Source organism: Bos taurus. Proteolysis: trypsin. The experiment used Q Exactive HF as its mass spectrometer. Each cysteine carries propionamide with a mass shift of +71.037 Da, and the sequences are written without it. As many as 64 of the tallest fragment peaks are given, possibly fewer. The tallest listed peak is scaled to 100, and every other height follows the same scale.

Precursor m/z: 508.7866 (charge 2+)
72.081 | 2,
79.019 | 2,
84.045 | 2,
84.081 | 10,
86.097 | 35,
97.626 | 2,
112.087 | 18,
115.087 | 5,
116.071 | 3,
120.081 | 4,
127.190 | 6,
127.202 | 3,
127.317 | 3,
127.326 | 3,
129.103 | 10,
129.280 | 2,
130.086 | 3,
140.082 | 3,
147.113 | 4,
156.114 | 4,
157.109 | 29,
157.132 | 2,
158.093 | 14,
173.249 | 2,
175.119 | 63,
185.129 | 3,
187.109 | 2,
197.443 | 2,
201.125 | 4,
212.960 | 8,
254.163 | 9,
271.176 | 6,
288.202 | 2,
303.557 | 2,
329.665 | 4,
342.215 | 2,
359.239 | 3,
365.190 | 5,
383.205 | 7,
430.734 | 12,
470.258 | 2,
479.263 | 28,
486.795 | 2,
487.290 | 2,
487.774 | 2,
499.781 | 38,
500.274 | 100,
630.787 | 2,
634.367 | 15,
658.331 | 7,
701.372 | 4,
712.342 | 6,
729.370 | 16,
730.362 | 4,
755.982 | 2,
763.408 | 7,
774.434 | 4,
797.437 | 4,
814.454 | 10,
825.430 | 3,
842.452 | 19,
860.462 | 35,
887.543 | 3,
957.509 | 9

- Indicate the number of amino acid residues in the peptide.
  8 amino acid residues.

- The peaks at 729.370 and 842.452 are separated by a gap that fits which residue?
  It works out to 113.082, which fits leucine or isoleucine (L/I) (residue mass 113.084).

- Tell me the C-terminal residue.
  Residue: arginine (R).

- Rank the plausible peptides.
  RPEFQALR (confidence 0.99)

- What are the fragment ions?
    500.274 parent-17^2
  175.119 y1
  499.781 parent-18^2
  860.462 y7
  86.097 immonium L/I
  157.109 y1-18
  842.452 b7
  112.087 immonium R-17
  729.370 b6
  634.367 y5
  158.093 y1-17
  430.734 y7^2
  814.454 a7
  254.163 b2
  658.331 b5
  763.408 y6
  383.205 b3
  712.342 b6-17
  271.176 y2-17
  365.190 b6^2
  329.665 b5^2
  701.372 a6
  120.081 immonium F
  825.430 b7-17
  359.239 y3
  185.129 internal AL
  342.215 y3-17
  288.202 y2
  487.290 y4
  157.132 internal AL-28
  84.045 immonium E-18